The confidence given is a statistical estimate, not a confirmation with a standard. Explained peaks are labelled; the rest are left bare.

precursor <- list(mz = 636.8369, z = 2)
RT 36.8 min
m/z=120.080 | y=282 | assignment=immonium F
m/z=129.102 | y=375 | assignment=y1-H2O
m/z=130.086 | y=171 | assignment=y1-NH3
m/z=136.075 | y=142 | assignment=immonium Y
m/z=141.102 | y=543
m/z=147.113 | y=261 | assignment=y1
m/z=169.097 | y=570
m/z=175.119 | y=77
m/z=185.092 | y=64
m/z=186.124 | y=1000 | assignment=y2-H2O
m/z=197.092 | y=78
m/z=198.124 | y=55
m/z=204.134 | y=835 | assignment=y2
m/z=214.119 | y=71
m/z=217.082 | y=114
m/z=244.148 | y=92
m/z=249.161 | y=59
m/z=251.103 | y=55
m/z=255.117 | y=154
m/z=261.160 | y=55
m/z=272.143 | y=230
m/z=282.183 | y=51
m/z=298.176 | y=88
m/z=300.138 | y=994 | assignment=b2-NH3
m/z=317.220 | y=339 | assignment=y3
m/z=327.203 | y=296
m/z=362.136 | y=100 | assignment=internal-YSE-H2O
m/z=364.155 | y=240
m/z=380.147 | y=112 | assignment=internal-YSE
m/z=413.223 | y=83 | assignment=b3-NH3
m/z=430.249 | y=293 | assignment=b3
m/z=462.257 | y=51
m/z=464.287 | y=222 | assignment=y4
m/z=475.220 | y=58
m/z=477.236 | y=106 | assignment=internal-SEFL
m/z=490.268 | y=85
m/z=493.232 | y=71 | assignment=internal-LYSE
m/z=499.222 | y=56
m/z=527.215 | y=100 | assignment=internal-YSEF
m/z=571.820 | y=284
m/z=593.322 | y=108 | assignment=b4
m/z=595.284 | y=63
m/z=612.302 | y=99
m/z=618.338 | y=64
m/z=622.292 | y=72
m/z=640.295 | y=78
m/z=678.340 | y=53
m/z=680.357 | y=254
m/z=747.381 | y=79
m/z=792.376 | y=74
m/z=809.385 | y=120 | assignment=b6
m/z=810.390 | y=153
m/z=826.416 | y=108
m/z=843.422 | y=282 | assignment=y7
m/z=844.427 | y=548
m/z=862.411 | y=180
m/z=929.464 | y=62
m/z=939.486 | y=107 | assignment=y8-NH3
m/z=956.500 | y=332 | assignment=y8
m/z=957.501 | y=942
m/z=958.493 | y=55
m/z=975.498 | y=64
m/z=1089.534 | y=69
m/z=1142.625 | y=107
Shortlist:
- MK[+57.0215]LYSEFLGK 0.60
- [+57.0215]-MKLYSEFLGK 0.15
- something unlisted 0.25

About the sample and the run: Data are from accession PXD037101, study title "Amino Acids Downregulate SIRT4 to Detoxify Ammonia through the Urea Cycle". Organism of origin: Mus musculus. The study asks how amino acids regulate ammonia removal and shows that SIRT4 removes lysine carbamylation from ornithine transcarbamylase (OTC K307) to inactivate it. These two runs are carbamyl-lysine-enriched peptide analyses of mouse liver, used to screen for carbamylated proteins. Cleavage enzyme: trypsin. For these measurements the instrument was Orbitrap Fusion Lumos and fragmentation was done by HCD.